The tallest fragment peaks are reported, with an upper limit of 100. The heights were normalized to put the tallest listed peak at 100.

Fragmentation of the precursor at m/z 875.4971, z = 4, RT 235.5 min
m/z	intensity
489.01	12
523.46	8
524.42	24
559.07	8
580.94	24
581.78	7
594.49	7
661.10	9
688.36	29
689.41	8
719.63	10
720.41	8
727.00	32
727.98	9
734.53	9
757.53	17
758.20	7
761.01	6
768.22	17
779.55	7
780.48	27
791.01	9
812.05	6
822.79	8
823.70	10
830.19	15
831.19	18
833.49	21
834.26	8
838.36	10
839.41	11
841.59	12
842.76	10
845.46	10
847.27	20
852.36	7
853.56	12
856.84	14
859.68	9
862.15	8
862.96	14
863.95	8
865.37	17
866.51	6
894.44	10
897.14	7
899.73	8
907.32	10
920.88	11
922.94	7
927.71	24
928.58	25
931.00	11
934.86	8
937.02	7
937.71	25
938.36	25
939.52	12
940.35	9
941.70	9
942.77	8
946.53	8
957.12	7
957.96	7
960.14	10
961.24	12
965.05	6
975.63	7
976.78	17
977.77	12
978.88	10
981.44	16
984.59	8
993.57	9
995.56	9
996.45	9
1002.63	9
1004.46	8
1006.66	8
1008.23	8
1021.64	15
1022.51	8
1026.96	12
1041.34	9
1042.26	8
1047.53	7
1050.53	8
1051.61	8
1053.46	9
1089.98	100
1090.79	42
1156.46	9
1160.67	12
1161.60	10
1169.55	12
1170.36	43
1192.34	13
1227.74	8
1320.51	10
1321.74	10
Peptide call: [TMT6plex]-MSASQLEALC[Carbamidomethyl]PQVIN[Deamidated]AALALAAK[TMT6plex]PQSK[TMT6plex]
Assignment confidence: 0.65
Runners-up: [TMT6plex]-MSASQLEALC[Carbamidomethyl]PQVINAALALAAK[TMT6plex]PQSK[TMT6plex] via the M+1 peak 0.25; [TMT6plex]-MSASQLEALC[Carbamidomethyl]PQ[Deamidated]VINAALALAAK[TMT6plex]PQSK[TMT6plex] 0.05
Species: Rattus norvegicus; Precursor neutral mass: 3497.959 Da
Annotated peaks (best match): y7^2 594.49 | y4 688.36 | y4 M+1 689.41 | y17^3 727.00 | b13^2 822.79 | b6 847.27 | b15^2 937.02 | b17^2 1008.23 | b8 1047.53 | y17^2 1089.98 | b9 1160.67 | b9 M+1 1161.60 | y18^2 1170.36 | b21^2 1192.34 | b22^2 1227.74 | b10 1320.51

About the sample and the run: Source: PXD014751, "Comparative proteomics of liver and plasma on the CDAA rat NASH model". Source species: Rattus norvegicus. Experimental condition: strain: Han Wistar (RjHan:WI); time: 12 weeks on diet; diet: CDAA and CSAA animals mixed in one TMT plex. Enzyme: trypsin. MS instrument: Orbitrap Fusion Lumos | fragmentation: CID. MS2 resolution: low (0.5 m/z tolerance).